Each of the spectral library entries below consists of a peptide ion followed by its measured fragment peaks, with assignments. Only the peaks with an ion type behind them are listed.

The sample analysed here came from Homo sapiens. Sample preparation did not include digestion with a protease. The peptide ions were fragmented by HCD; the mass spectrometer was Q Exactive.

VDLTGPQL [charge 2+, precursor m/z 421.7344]
70.066[628] P immonium
72.081[454] V immonium
74.061[70] T immonium
84.045[201] Q-NH3 immonium
86.097[1000] L/I immonium
101.071[178] Q immonium
132.102[539] y1
155.082[65] int. GP
187.108[85] a2
197.128[39] int. LT-H2O
215.103[155] b2
215.138[53] int. LT
226.119[135] int. PQ
243.132[95] y2-NH3
283.140[84] int. GPQ
328.186[58] b3
340.187[80] y3-NH3
357.213[89] y3
414.235[72] y4
429.234[61] b4
458.261[61] a5
468.246[86] b5-H2O
486.256[190] b5
How sure: 0.99

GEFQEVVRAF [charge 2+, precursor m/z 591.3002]
102.055[138] E immonium
120.081[1000] F immonium
166.086[557] y1
187.071[149] b2
237.123[226] y2
393.224[110] y3
492.294[124] y4
720.405[279] y6
831.432[209] y7-NH3
848.461[107] y7
1016.521[149] b9
How sure: 0.99

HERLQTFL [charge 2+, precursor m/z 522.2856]
74.061[172] T immonium
86.097[1000] L/I immonium
101.071[99] Q immonium
102.055[159] E immonium
110.072[387] H immonium
120.081[539] F immonium
132.102[579] y1
279.170[132] y2
332.679[141] b5 2+
374.198[151] b6-H2O 2+
383.203[412] b6 2+
447.732[109] b7-H2O 2+
456.737[288] b7 2+
664.352[131] b5
747.390[140] b6-H2O
765.400[140] b6
906.503[167] y7
How sure: 0.99

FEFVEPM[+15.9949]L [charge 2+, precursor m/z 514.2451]
72.081[294] V immonium
86.097[1000] L/I immonium
102.055[101] E immonium
120.081[539] F immonium
132.102[339] y1
249.124[369] a2
277.118[390] b2
279.139[137] y2
312.191[135] y3-CH4SO
376.189[591] y3
424.186[150] b3
523.256[76] b4
652.296[192] b5
687.370[80] y6-CH4SO
How sure: 0.99